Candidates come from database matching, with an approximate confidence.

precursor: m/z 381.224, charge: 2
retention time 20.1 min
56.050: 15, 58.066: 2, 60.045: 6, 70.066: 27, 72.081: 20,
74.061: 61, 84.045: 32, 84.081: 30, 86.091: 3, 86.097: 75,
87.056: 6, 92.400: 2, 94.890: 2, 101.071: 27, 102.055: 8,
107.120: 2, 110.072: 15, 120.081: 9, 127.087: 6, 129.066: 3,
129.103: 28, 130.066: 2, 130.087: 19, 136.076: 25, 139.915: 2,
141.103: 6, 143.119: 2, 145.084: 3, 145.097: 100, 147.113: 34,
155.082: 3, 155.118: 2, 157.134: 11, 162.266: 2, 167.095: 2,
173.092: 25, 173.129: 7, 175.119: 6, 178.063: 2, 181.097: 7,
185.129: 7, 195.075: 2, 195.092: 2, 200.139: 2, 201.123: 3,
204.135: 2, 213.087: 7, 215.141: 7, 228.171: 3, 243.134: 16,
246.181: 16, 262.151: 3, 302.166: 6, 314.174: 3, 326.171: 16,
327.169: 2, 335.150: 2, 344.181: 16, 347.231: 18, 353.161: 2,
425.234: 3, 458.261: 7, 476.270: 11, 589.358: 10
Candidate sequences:
1. TAIETVK [very strong]
Mods: none | Chemical formula: C33H60N8O12 | Calculated monoisotopic mass: 760.4331 Da | Cleavages seen: 5 of 6 | Residues whose order the peaks leave open: T1-A2
Peak labels: y1 = 147.113, y2 = 246.181, y3 = 347.231, y4 = 476.270, y5 = 589.358, b2 = 173.092, y1-H2O = 129.103, y1-NH3 = 130.087, y2-H2O = 228.171, y4-H2O = 458.261, b2-H2O = 155.082, a1 = 74.061, a2 = 145.097, internal AI-CO = 157.134, internal TV-CO = 173.129, internal AI = 185.129, internal TV = 201.123, internal IE-CO = 215.141, internal IE = 243.134, internal AIE = 314.174, internal IET-H2O = 326.171, internal IET = 344.181, imm V = 72.081, imm E-H2O = 84.045, imm K-NH3 = 84.081, imm L/I = 86.097, imm E = 102.055

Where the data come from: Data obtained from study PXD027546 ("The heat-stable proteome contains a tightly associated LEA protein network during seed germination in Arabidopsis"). Origin (species): Arabidopsis thaliana. The study follows Arabidopsis seed germination over 72 hours, from dry seed through 24, 36, 48, 60 and 72 hours after imbibition. It focuses on the heat-stable proteome, including late embryogenesis abundant proteins, alongside primary metabolites. Three biological replicates per time point were used for proteomics. Recorded for this sample: strain: Col-0; genotype: wild type; extract: heat-stable protein fraction. The protease here was trypsin. Mass spectrometer: Q Exactive HF. Fragmentation method: HCD.